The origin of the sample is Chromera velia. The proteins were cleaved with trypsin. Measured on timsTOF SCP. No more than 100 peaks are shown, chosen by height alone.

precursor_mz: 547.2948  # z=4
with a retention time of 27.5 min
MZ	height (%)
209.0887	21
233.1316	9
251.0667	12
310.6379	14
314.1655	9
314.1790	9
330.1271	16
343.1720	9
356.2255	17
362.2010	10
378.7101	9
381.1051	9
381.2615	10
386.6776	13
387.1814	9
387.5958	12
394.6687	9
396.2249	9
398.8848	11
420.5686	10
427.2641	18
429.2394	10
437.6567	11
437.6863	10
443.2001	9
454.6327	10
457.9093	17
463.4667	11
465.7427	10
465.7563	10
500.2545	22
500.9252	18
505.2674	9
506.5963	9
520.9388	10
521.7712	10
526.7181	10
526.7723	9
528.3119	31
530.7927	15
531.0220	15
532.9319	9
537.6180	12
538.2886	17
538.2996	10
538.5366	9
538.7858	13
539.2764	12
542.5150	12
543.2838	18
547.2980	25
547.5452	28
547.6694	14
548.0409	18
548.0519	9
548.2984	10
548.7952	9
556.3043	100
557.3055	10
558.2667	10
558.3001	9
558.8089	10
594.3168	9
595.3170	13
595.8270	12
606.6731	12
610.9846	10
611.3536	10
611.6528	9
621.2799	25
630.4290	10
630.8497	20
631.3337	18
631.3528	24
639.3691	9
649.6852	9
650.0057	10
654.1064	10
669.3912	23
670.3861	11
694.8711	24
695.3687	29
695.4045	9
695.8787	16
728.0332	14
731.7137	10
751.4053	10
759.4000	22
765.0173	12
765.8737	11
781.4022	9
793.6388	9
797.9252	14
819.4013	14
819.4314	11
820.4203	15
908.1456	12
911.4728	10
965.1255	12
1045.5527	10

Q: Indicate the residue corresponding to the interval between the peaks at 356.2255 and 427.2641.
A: A gap of 71.0386 fits alanine (A), residue mass 71.0371.

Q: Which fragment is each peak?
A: 819.4013 y7, 538.2886 y9++ +QK, 420.5686 y11+++ +AL, 694.8711 y12++ +E, 759.4000 y13++ +E, 506.5963 y13+++, 610.9846 y16+++ +AEL, 356.2255 b3 +NKL, 427.2641 b4 +A, 556.3043 b5 +E, 669.3912 b6 +L, 465.7427 y8-NH3++, 538.2996 b5-H2O, 539.2764 b5-NH3, 781.4022 b7-NH3, 528.3119 a5, 547.2980 p++++, 330.1271 internal EEA, 538.7858 y9++ isotope, 547.5452 p++++ isotope, 557.3055 b5 isotope, 695.3687 y12++ isotope

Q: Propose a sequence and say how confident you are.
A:
1. NKLAELEEALQKAKQDMAR	0.99

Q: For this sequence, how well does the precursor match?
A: The calculated value is m/z 547.2954, and the resulting error is -1.1 ppm.

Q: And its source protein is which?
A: Keratin, type II cytoskeletal 5 (KRT5, P13647, Homo sapiens), residues 430 to 448.

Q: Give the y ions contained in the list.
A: y7, y9, y11, y12, y13 and y16.

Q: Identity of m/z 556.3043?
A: Ion: b5. m/z: 556.3043. Corresponds to the first 5 residues (NKLAE), charge 1+.